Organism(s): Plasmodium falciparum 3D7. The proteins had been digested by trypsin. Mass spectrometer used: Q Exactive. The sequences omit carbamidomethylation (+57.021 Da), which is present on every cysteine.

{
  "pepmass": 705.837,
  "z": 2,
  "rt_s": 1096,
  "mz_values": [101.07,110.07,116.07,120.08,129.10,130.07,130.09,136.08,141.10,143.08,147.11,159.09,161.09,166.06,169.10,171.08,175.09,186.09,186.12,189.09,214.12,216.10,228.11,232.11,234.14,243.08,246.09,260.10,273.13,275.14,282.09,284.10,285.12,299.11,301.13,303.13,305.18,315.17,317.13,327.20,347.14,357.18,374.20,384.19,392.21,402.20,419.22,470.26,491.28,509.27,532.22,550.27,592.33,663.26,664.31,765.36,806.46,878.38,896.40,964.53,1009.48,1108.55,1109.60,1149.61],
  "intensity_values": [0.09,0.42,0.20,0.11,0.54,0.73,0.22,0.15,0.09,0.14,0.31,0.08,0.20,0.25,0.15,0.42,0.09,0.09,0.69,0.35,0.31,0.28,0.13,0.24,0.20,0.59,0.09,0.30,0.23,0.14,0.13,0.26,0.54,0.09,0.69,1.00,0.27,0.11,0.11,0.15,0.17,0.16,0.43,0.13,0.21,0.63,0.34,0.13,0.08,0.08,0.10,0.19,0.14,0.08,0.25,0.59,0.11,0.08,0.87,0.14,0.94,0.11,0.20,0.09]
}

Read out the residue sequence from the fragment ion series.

The precursor is at m/z 705.837, its charge is 2+, and its neutral mass is 1409.659 Da.

y ions in order from the C-terminus, measured from water plus a proton (19.018):
y1 147.11: +128.09 = K
y2 234.14: +87.03 = S
y3 305.18: +71.04 = A
y4 419.22: +114.04 = N
y5 550.27: +131.05 = M
y6 664.31: +114.04 = N
y7 765.36: +101.05 = T
y8 896.40: +131.04 = M
y9 1009.48: +113.08 = L/I
y10 1108.55: +99.07 = V
Mass difference, last y ion to MH+: 302.12 = residues not identified by this step

b ladder, starting at 1.007 for a proton, read from the N-terminus:
b2 189.09: +188.08 = perhaps S + T (order unknown)
b3 303.13: +114.04 = N
b4 402.20: +99.07 = V

Sequence with mass gaps: [188.08]NVLMTNMNASK. Leu and Ile weigh the same, so both are written L.

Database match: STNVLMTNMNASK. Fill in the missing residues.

ST weighs 188.080, for the gap of 188.08.
The whole peptide comes to 1409.664 Da, against 1409.659 measured.

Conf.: near certain, 99%
Interpreted peaks:
- b3, 303.13
- y9, 1009.48
- y8, 896.40
- NV-CO internal, 186.12
- b4, 402.20
- y7, 765.36
- b3-H2O, 285.12
- y1-H2O, 129.10
- a4, 374.20
- b2-H2O, 171.08
- b2, 189.09
- y4, 419.22
- y1, 147.11
- NV internal, 214.12
- TN internal, 216.10
- y3, 305.18
- y6, 664.31
- y1-NH3, 130.09
- a2, 161.09
- y2, 234.14
- y5, 550.27
- MTN internal, 347.14
- NVL internal, 327.20
- a3, 275.14
- b4-H2O, 384.19
- MNA internal, 317.13
- TNV internal, 315.17
- y10, 1108.55
- NA internal, 186.09
- NM internal, 246.09
- y8-H2O, 878.38